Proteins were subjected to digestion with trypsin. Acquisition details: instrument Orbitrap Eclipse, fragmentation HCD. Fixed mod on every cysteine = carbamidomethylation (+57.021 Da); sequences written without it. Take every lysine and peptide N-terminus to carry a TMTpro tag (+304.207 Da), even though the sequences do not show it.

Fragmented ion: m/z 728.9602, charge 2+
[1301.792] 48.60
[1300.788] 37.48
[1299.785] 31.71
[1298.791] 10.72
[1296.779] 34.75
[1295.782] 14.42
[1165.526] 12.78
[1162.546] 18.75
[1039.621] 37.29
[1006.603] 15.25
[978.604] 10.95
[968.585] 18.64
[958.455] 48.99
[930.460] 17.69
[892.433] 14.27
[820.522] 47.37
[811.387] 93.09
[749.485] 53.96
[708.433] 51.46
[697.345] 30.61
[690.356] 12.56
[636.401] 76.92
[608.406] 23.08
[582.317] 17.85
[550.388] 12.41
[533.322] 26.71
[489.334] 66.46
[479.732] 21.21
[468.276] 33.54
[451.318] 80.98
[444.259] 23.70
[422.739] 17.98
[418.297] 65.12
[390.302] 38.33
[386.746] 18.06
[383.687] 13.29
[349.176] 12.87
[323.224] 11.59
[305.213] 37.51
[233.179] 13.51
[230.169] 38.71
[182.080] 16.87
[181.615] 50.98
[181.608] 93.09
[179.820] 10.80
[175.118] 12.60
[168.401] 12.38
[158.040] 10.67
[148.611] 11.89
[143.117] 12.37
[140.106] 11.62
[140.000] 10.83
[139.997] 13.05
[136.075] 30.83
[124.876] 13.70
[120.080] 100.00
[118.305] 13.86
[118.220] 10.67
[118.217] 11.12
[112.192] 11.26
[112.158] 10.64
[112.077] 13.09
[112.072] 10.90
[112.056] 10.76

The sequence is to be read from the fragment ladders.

The precursor, m/z 728.9602 with charge state 2+, has neutral mass 1455.906 Da.

y-ion ladder, read starting at the C-terminus, from H2O plus a proton (19.018):
y1 451.318: +432.300 = K(+304.21)
y3 708.433: +257.115 = a gap, perhaps A + W, or E + Q
y5 968.585: +260.152 = a gap, perhaps F + L/I
y6 1039.621: +71.036 = A
From the last y ion to the intact peptide (MH+): 417.29 = L/I with the terminal +304.21

From the N-terminus, the b series, with one proton (1.007) as its origin:
b1 418.297: +417.290 = L/I with the terminal +304.21
b2 489.334: +71.037 = A
b3 636.401: +147.067 = F
b4 749.485: +113.084 = L/I
b5 820.522: +71.037 = A
b6 1006.603: +186.081 = W
Remaining mass between the last b ion and MH+ - H2O: 432.30 = K(+304.21)

Match: IAFIAWK, calculated mass 1455.910 Da. Telling L from I takes more than these masses.

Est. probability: 0.99
Assignments: 120.080 -> Imm-F; 305.213 -> whole tag; 390.302 -> a1; 418.297 -> b1; 451.318 -> y1; 489.334 -> b2; 608.406 -> a3; 636.401 -> b3; 708.433 -> y3; 749.485 -> b4; 820.522 -> b5; 968.585 -> y5; 978.604 -> a6; 1006.603 -> b6; 1039.621 -> y6